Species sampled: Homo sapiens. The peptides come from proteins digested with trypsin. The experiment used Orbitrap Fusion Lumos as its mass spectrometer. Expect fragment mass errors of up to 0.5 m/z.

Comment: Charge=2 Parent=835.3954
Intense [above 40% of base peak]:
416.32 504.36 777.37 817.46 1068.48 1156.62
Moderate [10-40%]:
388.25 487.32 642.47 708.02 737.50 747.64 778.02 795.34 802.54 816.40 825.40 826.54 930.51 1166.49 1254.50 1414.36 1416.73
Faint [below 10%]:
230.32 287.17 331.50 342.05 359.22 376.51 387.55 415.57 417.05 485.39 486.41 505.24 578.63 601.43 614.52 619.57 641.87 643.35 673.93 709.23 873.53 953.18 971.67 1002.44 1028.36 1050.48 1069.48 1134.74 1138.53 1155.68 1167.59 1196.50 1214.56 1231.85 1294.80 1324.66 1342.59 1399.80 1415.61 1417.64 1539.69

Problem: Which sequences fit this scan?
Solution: [TMT6plex]-GEPEGGS[Phospho]QDQK[TMT6plex] 0.99

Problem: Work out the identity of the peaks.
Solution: 287.17: b1; 376.51: y1; 388.25: a2; 416.32: b2; 485.39: a3; 486.41: y2-H2O or y6++; 487.32: y2-NH3; 504.36: y2; 505.24: y2 13C; 601.43: y3-H2O; 614.52: a4; 619.57: y3; 642.47: b4; 643.35: b4 13C; 747.64: y4; 816.40: y5-H3PO4; 825.40: b7-H3PO4; 826.54: parent-H2O++; 873.53: y6-H3PO4; 930.51: y7-H3PO4; 971.67: y6; 1028.36: y7; 1068.48: b9-H3PO4; 1069.48: b9-H3PO4 13C; 1138.53: a9; 1156.62: y9-H3PO4; 1166.49: b9; 1167.59: b9 13C; 1196.50: b10-H3PO4; 1254.50: y9; 1294.80: b10

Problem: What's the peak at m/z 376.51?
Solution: What appears at m/z 376.51 is y1, namely the last residue (K), charge 1+.

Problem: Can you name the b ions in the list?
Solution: b1, b2, b4, b9 and b10.

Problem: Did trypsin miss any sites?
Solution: None were missed.

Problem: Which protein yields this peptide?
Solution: Mediator of DNA damage checkpoint protein 1 (MDC1, Q14676), residues 949 to 959.